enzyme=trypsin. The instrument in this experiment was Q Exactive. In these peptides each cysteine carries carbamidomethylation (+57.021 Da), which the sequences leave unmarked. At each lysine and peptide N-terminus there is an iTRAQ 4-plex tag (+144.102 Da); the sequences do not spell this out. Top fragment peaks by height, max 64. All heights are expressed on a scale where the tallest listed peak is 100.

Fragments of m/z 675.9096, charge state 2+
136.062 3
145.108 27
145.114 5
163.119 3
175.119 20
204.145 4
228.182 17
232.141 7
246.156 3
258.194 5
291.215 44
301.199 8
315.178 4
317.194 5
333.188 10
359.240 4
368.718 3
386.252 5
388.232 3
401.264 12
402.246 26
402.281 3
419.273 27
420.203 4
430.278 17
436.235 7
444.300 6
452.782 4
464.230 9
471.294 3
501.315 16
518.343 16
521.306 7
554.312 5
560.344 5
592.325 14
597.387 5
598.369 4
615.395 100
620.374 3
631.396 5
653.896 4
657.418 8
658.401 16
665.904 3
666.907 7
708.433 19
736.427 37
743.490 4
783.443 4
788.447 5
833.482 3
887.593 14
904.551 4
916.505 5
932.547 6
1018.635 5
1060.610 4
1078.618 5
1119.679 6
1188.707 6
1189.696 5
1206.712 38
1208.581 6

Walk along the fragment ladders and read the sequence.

Precursor m/z 675.9096 at 2+ works out to 1349.805 Da neutral mass.

y-ion series, C-terminus onward, starting at 19.018 (water plus a proton):
y1 291.215: +272.197 = K(+144.10)
y2 419.273: +128.058 = Q
y3 518.343: +99.070 = V
y4 615.395: +97.052 = P
y5 887.593: +272.198 = K(+144.10)
y6 1018.635: +131.042 = M
y7 1119.679: +101.044 = T
Remaining mass between the last y ion and MH+: 231.13 = S with the terminal +144.10

b ladder (N-terminus first), start = proton (1.007):
b1 232.141: +231.134 = S with the terminal +144.10
b2 333.188: +101.047 = T
b3 464.230: +131.042 = M
b4 736.427: +272.197 = K(+144.10)
b5 833.482: +97.055 = P
b6 932.547: +99.065 = V
b7 1060.610: +128.063 = Q
The last b ion falls 272.19 short of MH+ minus water, which corresponds to K(+144.10)

Match = STMKPVQK, mass (calc.) = 1349.807 Da.

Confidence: very strong
Annotation:
- 145.108: tag ion
- 204.145: a1
- 232.141: b1
- 291.215: y1
- 315.178: b2-H2O
- 333.188: b2
- 368.718: b4 2+
- 401.264: y2-H2O
- 402.246: y2-NH3
- 419.273: y2
- 436.235: a3
- 444.300: y5 2+
- 464.230: b3
- 501.315: y3-NH3
- 518.343: y3
- 560.344: y7 2+
- 597.387: y4-H2O
- 598.369: y4-NH3
- 615.395: y4
- 666.907: p-H2O 2+
- 708.433: a4
- 736.427: b4
- 833.482: b5
- 887.593: y5
- 904.551: a6
- 932.547: b6
- 1018.635: y6
- 1060.610: b7
- 1119.679: y7